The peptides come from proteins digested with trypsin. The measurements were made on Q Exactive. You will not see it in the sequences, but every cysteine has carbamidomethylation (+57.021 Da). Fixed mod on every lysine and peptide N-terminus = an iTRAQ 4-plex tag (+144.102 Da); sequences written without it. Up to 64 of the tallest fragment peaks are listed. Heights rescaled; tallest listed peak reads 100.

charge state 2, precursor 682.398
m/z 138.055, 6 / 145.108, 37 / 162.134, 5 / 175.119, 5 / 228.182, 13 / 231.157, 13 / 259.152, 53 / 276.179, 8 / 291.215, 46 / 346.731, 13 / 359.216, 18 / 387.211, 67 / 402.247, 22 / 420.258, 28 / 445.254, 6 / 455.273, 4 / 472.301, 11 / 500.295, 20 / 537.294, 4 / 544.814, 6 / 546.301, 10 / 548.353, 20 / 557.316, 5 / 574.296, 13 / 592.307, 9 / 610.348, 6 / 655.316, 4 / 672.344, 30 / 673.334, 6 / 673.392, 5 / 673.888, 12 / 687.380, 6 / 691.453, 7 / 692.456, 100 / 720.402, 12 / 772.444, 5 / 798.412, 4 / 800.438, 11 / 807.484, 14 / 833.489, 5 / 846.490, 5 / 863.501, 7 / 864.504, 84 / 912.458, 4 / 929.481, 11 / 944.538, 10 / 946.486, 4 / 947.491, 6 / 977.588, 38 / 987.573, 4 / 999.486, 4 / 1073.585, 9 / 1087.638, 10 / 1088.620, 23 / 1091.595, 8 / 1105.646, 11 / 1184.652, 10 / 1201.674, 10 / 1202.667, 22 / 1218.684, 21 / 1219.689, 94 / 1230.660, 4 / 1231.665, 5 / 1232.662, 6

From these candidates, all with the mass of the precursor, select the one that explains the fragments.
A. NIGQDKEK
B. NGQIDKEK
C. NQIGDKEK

Answer: C

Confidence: 0.99
Peaks accounted for: 692.456 -> y3 | 864.504 -> y5 | 387.211 -> b2 | 259.152 -> b1 | 291.215 -> y1 | 977.588 -> y6 | 145.108 -> tag ion | 672.344 -> b5 | 420.258 -> y2 | 1088.620 -> y7-NH3 | 402.247 -> y2-H2O | 500.295 -> b3 | 359.216 -> a2 | 807.484 -> y4 | 231.157 -> a1 | 574.296 -> int GDKE | 673.888 -> precursor-NH3²⁺ | 1105.646 -> y7 | 472.301 -> a3 | 1087.638 -> y7-H2O | 944.538 -> b6 | 1073.585 -> b7 | 445.254 -> int GDK | 544.814 -> y7-NH3²⁺ | 557.316 -> b4 | 846.490 -> y5-H2O | 673.392 -> precursor-H2O²⁺ | 655.316 -> b5-NH3 | 537.294 -> b7²⁺